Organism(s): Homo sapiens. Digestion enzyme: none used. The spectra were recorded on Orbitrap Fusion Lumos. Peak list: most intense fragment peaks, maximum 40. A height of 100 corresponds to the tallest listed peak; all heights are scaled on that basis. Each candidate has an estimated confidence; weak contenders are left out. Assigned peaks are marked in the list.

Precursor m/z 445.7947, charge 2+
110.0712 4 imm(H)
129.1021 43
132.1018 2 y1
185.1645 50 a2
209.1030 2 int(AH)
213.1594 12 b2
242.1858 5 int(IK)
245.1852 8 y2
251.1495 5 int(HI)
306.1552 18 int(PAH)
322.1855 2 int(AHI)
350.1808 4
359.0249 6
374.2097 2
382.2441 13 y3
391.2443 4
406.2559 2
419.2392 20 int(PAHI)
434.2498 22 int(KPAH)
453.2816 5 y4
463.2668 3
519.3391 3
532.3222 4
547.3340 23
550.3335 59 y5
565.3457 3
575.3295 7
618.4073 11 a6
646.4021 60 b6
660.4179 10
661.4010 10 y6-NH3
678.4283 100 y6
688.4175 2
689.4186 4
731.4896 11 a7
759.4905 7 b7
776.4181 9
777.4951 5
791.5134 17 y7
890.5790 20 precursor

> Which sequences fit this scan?
VIKPAHIL (almost certain)

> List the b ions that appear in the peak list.
b2, b6 and b7.

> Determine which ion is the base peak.
m/z 678.4283 corresponds to y6, i.e. the last 6 residues (KPAHIL), charge 1+.

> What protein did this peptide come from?
Eukaryotic translation initiation factor 3 subunit A (EIF3A, Q14152), residues 536 to 543.